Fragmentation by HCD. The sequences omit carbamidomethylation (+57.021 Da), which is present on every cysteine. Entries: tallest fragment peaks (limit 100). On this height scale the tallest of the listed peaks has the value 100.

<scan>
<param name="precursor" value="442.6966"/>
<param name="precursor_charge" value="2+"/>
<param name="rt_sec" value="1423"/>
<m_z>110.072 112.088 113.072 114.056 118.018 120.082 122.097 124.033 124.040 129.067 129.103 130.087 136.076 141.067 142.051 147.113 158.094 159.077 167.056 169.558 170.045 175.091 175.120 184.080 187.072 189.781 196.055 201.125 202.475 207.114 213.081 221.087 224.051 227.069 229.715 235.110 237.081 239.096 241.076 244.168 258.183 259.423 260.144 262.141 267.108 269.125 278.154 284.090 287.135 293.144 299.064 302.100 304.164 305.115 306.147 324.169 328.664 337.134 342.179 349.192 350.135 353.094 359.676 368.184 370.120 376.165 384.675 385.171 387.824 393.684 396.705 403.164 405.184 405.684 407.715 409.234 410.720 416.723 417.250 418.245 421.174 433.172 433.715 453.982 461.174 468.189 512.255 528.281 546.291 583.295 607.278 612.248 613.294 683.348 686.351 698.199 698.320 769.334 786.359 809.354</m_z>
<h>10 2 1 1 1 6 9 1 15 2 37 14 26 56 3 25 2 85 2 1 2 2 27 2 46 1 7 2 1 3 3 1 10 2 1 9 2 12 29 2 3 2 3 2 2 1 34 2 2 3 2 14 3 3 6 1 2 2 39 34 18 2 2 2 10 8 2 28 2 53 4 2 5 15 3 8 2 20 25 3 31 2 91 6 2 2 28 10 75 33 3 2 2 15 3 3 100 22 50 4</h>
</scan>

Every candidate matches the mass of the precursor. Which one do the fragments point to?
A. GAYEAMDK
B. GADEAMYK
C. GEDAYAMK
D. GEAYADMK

GEDAYAMK, candidate C.

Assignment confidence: 99%
Fragment matches: y1 = 147.113 | y2 = 278.154 | y3 = 349.192 | y4 = 512.255 | y5 = 583.295 | y6 = 698.320 | b2 = 187.072 | b3 = 302.100 | y1-H2O = 129.103 | y1-NH3 = 130.087 | y2-H2O = 260.144 | y7-H2O = 809.354 | y7-H2O²⁺ = 405.184 | b3-H2O = 284.090 | a2 = 159.077 | int(AYA) = 306.147 | int(DAY) = 350.135 | int(DAYA) = 421.174 | Y immonium = 136.076